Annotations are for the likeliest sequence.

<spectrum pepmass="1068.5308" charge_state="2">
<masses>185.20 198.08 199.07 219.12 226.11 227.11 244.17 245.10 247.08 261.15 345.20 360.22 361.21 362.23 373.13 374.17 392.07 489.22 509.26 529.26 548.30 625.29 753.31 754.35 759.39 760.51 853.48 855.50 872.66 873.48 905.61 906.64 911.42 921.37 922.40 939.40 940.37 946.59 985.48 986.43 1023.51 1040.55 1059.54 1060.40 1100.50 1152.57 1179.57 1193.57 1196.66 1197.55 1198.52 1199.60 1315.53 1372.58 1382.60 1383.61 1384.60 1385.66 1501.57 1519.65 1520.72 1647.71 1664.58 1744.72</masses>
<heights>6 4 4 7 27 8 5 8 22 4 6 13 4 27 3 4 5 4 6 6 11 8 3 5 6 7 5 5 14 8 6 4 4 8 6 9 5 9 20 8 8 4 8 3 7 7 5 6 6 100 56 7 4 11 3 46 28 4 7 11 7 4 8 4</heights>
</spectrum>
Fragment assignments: 1197.55 -> y10, 1198.52 -> y10 M+1, 1383.61 -> y11, 1384.60 -> y11 M+1, 985.48 -> y8, 1519.65 -> y12, 939.40 -> b7, 946.59 -> y15++, 986.43 -> y8 M+1, 921.37 -> b7-H2O, 245.10 -> b2, 1059.54 -> p-H2O++, 760.51 -> y12++, 1520.72 -> y12 M+1, 1100.50 -> y9, 185.20 -> y1, 529.26 -> y4, 759.39 -> y6, 940.37 -> b7 M+1, 392.07 -> b3, 1179.57 -> y10-H2O, 855.50 -> y7-NH3, 374.17 -> b3-H2O, 1647.71 -> y13, 911.42 -> a7, 489.22 -> b4, 1744.72 -> y14, 753.31 -> b6
Leading candidate: EDFPQK(+8)WPDLLTEMVNR(+10)
Chance of being right: 99%
Other possibilities: -
Formula: C83[13C]12H144N18[15N]6O29S | Calculated mass: 2135.0476 Da | Precursor mass error: -0.3 ppm | Matched intensity: 58% | Species: Homo sapiens | Residues the ladder does not order: E1-D2, T12-E13, M14-N16

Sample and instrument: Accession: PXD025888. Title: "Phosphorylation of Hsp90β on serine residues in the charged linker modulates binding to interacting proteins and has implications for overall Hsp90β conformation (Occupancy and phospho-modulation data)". The biological material was derived from Homo sapiens. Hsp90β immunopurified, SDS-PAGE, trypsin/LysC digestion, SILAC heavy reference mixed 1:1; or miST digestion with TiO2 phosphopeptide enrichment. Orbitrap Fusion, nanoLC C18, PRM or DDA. Note that the instrument was Orbitrap Fusion. Low-resolution MS/MS; allow 0.5 m/z on fragment masses.